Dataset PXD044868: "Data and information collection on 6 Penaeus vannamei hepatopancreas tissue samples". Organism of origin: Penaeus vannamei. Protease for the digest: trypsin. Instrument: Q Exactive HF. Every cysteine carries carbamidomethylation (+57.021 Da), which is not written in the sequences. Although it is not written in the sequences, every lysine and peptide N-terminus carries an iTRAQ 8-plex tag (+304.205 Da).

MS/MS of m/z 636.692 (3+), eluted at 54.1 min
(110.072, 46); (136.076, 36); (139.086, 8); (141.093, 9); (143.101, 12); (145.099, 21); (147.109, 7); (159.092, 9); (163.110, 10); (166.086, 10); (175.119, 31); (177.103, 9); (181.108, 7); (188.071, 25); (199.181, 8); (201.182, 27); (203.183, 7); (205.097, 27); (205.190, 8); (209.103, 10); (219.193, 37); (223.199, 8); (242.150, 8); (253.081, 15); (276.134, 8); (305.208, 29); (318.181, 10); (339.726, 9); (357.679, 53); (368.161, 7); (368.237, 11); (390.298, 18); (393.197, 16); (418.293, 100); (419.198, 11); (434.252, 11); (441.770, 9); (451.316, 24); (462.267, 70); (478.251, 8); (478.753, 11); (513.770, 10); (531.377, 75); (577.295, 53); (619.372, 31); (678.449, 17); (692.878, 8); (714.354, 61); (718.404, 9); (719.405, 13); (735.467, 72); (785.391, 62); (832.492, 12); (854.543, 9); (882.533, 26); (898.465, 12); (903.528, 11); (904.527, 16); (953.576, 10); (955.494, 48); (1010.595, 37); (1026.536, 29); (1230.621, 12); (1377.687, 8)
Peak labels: 175.12 (y1 +R) | 462.27 (y4 +SSI) | 577.30 (y5 +D) | 714.35 (y6 +H) | 357.68 (y6 2+) | 785.39 (y7 +A) | 393.20 (y7 2+) | 898.47 (y8 +L) | 955.49 (y9 +G) | 478.25 (y9 2+) | 1026.54 (y10 +A) | 513.77 (y10 2+) | 1230.62 (y12 +GF) | 1377.69 (y13 +F) | 418.29 (b1 +I) | 531.38 (b2 +I) | 678.45 (b3 +F) | 735.47 (b4 +G) | 882.53 (b5 +F) | 953.58 (b6 +A) | 1010.60 (b7 +G) | 390.30 (a1) | 854.54 (a5) | 177.10 (FG-CO internal) | 181.11 (AH-CO internal) | 205.10 (FG internal) | 209.10 (AH internal) | 242.15 (AGL internal) | 276.13 (GFA internal) | 318.18 (IFG internal) | 110.07 (imm(H))
Best candidate: IIFGFAGLAHDSSIR (confidence 99%)
Chemical formula: C81[13C]7H138N23[15N]O23; Calculated mass: 1907.0572 Da; Matched intensity: 67%; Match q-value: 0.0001; Peptide ends: one end was not made by the enzyme; Order not fixed by the main ion series: S12-I14